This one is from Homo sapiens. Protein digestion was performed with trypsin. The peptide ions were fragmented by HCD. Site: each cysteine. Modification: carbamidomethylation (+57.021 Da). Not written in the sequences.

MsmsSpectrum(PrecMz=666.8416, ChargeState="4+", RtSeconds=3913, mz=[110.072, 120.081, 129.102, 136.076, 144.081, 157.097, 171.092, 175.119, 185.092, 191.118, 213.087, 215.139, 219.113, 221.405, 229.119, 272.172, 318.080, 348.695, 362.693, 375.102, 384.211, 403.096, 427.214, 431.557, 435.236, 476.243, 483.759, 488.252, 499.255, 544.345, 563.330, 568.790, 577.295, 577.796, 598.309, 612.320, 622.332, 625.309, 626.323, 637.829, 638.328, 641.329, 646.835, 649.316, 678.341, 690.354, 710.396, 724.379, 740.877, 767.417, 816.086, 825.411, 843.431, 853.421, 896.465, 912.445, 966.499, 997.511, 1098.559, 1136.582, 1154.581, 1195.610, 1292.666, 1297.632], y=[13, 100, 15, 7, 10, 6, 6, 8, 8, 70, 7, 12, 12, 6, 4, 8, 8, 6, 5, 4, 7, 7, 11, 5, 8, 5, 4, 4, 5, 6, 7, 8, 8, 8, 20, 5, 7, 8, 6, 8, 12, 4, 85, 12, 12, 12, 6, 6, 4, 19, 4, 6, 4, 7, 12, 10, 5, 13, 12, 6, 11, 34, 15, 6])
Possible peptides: {"AFPDKFHVELTSPPTTEGFKYPR": "99%"}
Mods: none
Formula: C125H182N30O35
Theoretical neutral mass: 2663.3384 Da
Error: -0.4 ppm
Explained intensity: 75%
Bond coverage: 14 of 22
From protein: Glycogen [starch] synthase, liver (GYS2, P54840)
Protein positions: 616-638
Neutral mass: 2663.337 Da
Order not fixed by the main ion series: A1-F2, P3-L10
Fragment assignments:
110.072  immonium H
120.081  immonium F
136.076  immonium Y
157.097  int(SP-CO)
175.119  y1
185.092  int(SP)
191.118  a2
213.087  int(PD)
215.139  int(LT)
219.113  b2
229.119  int(VE)
272.172  y2
384.211  y6^2+
431.557  y11^3+
435.236  y3
488.252  int(FPDK)
499.255  y8^2+
563.330  y4
598.309  y10^2+
612.320  y21^4+
625.309  int(PDKFH)
637.829  y11-H2O^2+
638.328  y11-NH3^2+
646.835  y11^2+
678.341  b12-NH3^2+
690.354  y12^2+
710.396  y5
724.379  int(PDKFHV)
740.877  y13^2+
767.417  y6
816.086  y21^3+
825.411  b7-H2O
853.421  y15-NH3^2+
896.465  y7
997.511  y8
1098.559  y9
1195.610  y10
1292.666  y11